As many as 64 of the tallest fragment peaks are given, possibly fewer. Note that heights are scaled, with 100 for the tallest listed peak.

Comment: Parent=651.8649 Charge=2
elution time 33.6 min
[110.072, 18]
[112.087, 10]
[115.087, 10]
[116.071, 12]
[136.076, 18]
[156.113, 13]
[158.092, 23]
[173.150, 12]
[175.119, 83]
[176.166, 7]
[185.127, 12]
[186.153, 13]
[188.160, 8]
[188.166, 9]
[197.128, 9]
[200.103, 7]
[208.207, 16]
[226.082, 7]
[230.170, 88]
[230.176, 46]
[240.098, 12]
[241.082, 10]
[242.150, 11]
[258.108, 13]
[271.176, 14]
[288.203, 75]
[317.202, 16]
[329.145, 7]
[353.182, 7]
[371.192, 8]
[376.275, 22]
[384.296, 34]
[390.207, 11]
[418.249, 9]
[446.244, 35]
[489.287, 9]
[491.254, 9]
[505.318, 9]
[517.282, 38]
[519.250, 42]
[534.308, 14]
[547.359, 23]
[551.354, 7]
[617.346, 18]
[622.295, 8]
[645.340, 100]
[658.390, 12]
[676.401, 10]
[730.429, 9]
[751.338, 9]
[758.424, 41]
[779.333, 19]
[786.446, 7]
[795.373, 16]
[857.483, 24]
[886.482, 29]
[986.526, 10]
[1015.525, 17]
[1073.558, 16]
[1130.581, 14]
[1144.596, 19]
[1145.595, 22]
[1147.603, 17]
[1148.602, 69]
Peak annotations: 175.119 = y1 | 288.203 = y2 | 658.390 = y5 | 786.446 = y6 | 857.483 = y7 | 986.526 = y8 | 317.202 = b1 | 446.244 = b2 | 517.282 = b3 | 645.340 = b4 | 758.424 = b5 | 886.482 = b6 | 1015.525 = b7 | 158.092 = y1-17 | 271.176 = y2-17 | 418.249 = a2 | 489.287 = a3 | 617.346 = a4 | 730.429 = a5 | 200.103 = internal-AQ | 240.098 = internal-QE-18 | 242.150 = internal-QL | 258.108 = internal-QE | 329.145 = internal-EAQ | 353.182 = internal-LQE-18 | 371.192 = internal-LQE | 112.087 = R-17 immonium | 230.170 = whole tag
Top hit: (+229.16)-SEAQLQEIR 99%
Formula: C52[13C]4H96N15[15N]O19 | Monoisotopic mass: 1301.7142 Da | Explained intensity: 55% | Backbone bonds with an ion: 8 of 8 | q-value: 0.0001 | From protein: Nuclear pore complex protein Nup214 (NUP214, P35658) | Organism: Homo sapiens | Measured neutral mass: 1301.715 Da | Residues the ladder does not order: none

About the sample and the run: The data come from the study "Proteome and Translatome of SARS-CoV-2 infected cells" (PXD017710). The sample material stems from Homo sapiens. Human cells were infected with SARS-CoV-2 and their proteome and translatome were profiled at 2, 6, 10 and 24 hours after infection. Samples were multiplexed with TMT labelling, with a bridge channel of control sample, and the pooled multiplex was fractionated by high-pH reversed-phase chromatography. The sample: run type: fraction series; material: cells; fraction: 1. Digestion enzyme: trypsin. Instrument: Q Exactive HF; fragmentation: HCD.